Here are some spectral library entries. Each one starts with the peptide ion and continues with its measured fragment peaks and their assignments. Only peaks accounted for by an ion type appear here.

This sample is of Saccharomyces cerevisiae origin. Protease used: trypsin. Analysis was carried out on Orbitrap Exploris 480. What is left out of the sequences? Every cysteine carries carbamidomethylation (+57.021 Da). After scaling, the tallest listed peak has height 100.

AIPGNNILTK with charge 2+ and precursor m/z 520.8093
127.09:5 [PG-CO internal]
129.10:19 [y1-H2O]
130.09:6 [y1-NH3]
147.11:14 [y1]
155.08:6 [PG internal]
157.13:47 [a2]
185.13:8 [b2]
230.15:3 [y2-H2O]
248.16:14 [y2]
269.13:4 [PGN internal]
342.18:3 [NNI internal]
361.25:5 [y3]
383.17:9 [PGNN internal]
419.74:4 [y8-H2O++]
420.23:8 [y8-NH3++]
428.75:100 [y8++]
496.25:15 [PGNNI internal]
588.37:5 [y5]
609.34:9 [PGNNIL internal]
702.42:11 [y6]
759.43:42 [y7]
839.46:2 [y8-NH3]
856.49:45 [y8]
Assignment confidence: 0.99

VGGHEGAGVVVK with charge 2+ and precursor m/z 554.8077
129.10:36 [a2]
130.09:30 [y1-NH3]
147.11:63 [y1]
246.18:26 [y2]
323.18:22 [a4]
345.25:22 [y3]
351.18:30 [b4]
448.25:28 [y9++]
476.76:22 [y10++]
505.27:57 [y11++]
608.27:20 [b7]
629.40:43 [y7]
665.31:42 [b8]
736.38:20 [a9]
758.44:36 [y8]
764.37:100 [b9]
863.44:48 [b10]
Assignment confidence: 0.99

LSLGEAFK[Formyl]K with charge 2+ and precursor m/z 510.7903
102.06:7 [immonium E]
120.08:11 [immonium F]
129.10:27 [y1-H2O]
130.09:5 [y1-NH3]
147.11:12 [y1]
171.11:5 [LG internal]
173.13:73 [a2]
183.11:11 [b2-H2O]
187.07:4 [GE internal]
201.12:43 [b2]
258.11:8 [GEA internal]
258.15:4 [SLG internal]
296.20:5 [b3-H2O]
303.20:28 [y2]
304.16:7 [FK[Formyl] internal]
450.27:23 [y3]
521.31:23 [y4]
632.34:4 [y5-H2O]
650.35:13 [y5]
707.37:100 [y6]
820.46:43 [y7]
907.49:56 [y8]
Assignment confidence: 0.90